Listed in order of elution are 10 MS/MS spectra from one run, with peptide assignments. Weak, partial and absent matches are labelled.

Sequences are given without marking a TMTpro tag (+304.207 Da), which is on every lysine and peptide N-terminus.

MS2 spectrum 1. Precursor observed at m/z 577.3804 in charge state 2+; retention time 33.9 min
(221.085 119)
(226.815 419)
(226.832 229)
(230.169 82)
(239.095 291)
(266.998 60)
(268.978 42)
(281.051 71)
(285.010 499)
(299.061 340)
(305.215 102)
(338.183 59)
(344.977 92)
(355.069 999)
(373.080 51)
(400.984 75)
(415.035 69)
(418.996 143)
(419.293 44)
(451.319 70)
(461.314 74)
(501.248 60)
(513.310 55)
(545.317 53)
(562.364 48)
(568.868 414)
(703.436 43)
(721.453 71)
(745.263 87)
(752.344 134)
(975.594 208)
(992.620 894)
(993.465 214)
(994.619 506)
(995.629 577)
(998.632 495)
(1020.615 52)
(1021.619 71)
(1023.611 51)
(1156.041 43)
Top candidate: no confident match
Observed mass: 1152.746 Da

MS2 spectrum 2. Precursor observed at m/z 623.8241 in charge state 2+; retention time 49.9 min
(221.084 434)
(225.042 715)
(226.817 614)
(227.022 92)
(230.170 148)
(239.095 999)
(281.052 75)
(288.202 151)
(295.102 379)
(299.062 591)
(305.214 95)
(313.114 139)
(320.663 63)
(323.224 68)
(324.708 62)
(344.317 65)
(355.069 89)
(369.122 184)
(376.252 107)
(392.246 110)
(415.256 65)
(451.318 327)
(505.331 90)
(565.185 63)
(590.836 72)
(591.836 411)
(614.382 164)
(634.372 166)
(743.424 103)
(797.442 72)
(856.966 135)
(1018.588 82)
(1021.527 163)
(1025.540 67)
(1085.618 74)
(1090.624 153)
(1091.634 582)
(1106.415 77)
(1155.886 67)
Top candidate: unknown
Observed mass: 1245.634 Da

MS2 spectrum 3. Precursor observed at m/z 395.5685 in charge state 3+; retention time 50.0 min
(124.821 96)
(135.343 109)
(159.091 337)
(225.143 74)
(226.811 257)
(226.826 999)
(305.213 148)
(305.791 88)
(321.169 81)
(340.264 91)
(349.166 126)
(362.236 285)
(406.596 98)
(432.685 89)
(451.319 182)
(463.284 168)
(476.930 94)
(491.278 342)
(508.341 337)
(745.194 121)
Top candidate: no confident match
Observed mass: 1183.684 Da

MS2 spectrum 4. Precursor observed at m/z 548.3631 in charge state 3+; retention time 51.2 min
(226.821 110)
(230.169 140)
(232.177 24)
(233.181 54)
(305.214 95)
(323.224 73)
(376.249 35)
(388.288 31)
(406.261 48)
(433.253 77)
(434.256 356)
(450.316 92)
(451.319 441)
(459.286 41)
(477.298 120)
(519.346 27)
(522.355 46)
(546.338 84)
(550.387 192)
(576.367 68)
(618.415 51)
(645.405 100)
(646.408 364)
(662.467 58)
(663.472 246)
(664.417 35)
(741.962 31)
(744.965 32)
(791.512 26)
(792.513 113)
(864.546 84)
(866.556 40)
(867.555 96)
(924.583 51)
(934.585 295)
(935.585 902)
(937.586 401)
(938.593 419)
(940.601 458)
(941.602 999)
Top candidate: no confident match
Observed mass: 1642.067 Da

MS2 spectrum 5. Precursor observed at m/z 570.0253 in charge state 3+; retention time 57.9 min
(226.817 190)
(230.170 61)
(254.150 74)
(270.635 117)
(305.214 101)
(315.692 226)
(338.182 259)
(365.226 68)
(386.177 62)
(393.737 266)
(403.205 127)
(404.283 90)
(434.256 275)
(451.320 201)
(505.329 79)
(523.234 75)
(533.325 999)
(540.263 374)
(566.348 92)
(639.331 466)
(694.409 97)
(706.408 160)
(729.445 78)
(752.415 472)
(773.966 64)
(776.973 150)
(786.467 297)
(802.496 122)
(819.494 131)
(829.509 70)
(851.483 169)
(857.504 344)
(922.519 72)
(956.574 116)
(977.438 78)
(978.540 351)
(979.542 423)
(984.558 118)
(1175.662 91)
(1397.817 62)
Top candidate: unknown
Observed mass: 1707.054 Da
Some peaks fit a peptide that may have been co-isolated: EVPVGAVLVHNNR, charge 3, m/z 570.00; its peaks: 403.205 y3 | 533.325 b2 | 540.263 y4 | 639.331 y5 | 729.445 b4 | 752.415 y6 | 786.467 b5 | 851.483 y7 | 857.504 b6 | 922.519 y8 | 956.574 b7 | 979.542 y9 | 1175.662 y11

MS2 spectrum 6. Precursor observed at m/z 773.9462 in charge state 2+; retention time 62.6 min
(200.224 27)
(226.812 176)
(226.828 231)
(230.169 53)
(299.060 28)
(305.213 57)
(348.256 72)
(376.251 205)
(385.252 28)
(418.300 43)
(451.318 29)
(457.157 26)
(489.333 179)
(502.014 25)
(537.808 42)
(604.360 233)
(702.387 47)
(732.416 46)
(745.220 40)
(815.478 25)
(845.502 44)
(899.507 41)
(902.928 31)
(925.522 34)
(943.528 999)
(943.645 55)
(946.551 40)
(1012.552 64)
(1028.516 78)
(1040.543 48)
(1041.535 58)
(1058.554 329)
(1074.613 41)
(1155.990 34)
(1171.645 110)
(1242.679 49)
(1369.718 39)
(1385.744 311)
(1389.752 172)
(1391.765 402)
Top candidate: unknown
Observed mass: 1545.878 Da

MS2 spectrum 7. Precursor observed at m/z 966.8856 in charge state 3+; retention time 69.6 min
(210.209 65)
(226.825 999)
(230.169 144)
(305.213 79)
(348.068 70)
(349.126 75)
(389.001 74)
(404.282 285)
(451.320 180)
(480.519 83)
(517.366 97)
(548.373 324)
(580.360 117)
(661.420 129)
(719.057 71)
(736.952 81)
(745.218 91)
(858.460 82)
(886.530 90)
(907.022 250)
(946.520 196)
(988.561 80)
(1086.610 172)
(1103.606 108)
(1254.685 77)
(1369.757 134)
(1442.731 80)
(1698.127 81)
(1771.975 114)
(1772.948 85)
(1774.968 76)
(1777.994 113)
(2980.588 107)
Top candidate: no confident match
Observed mass: 2897.635 Da

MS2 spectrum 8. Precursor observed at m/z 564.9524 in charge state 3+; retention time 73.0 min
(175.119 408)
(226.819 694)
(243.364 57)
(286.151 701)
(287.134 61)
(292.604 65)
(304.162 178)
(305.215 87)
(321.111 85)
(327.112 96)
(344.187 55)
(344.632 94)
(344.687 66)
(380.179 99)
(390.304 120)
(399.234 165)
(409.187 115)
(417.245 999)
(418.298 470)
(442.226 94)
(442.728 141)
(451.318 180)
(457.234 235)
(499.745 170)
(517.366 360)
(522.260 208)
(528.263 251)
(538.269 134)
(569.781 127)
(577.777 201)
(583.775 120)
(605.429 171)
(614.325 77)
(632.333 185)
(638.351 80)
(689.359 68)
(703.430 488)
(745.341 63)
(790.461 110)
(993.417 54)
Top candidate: none found
Observed mass: 1691.835 Da

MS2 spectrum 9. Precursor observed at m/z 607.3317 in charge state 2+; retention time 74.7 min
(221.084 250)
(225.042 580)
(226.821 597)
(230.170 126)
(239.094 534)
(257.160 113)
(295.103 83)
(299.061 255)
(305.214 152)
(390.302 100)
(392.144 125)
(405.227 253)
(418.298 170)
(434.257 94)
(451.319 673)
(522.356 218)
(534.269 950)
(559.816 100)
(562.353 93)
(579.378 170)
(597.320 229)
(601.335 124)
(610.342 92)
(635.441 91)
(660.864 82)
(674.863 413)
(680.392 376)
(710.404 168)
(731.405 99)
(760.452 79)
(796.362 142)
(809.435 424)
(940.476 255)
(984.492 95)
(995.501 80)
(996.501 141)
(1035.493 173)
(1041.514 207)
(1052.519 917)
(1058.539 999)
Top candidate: IFDEMVR
ID confidence: 0.35
Observed mass: 1212.649 Da
Fragment assignments: 257.160 y2-NH3 | 305.214 cleaved tag | 390.302 a1 | 392.144 int(FDE) | 405.227 y3 | 418.298 b1 | 534.269 y4 | 680.392 b3 | 796.362 y6 | 809.435 b4 | 940.476 b5

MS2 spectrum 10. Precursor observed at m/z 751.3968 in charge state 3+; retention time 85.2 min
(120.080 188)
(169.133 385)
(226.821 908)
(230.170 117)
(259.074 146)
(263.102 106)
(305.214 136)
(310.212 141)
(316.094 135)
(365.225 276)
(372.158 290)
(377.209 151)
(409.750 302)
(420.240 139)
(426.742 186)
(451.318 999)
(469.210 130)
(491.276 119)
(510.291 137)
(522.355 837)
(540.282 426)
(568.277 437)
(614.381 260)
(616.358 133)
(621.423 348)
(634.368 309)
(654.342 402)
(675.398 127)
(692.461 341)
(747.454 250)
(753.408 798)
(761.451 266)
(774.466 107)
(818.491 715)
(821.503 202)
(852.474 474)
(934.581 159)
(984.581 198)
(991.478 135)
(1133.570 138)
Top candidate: unidentified
Observed mass: 2251.169 Da

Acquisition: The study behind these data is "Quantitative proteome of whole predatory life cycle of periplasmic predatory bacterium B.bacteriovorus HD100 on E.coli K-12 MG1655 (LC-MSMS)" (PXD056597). Sample origin: Bdellovibrio bacteriovorus HD100. Sample conditions: strain: HD100 and K-12 MG1655; material: cell pellet; genotype: wild type; medium: Ca/HEPES buffer. Protein cleavage by trypsin. The spectra were recorded on Orbitrap Fusion Lumos.